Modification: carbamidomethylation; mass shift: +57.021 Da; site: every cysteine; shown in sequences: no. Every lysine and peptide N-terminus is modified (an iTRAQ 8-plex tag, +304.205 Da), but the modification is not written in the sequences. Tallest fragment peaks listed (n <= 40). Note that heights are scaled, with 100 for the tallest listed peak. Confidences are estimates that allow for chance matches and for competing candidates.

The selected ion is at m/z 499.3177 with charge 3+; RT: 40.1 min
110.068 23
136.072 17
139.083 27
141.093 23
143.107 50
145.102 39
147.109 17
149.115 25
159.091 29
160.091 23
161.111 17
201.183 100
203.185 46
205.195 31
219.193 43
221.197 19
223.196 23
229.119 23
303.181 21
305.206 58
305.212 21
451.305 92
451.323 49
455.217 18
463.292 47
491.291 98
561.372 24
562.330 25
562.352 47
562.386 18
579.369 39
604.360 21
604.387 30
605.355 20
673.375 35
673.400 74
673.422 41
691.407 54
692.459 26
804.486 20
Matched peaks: 451.323: y1 +K, 579.369: y2 +Q, 692.459: y3 +L, 562.352: b2 +TR, 691.407: b3 +E, 804.486: b4 +I, 673.400: b3-H2O, 305.212: whole tag
Likeliest peptide: TREILQK
Probability correct: 0.98
Runners-up: -
PTMs: only the fixed ones; Elemental formula: C52[13C]14H118N18[15N]2O18; Calculated mass: 1494.9343 Da; Intensity explained: 23%; Cleavages seen: 5 of 6; Source protein: Tudor domain-containing protein 3 (TDRD3, A0ABI7VT00); Location: 263-269; Species: Felis catus; Neutral mass: 1494.931 Da

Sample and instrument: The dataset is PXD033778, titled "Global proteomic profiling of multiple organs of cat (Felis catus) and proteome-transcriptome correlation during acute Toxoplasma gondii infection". The biological source of the sample is Felis catus. Sample details: time: 7 days post-infection. Digestion enzyme: trypsin. The data come from TripleTOF 5600.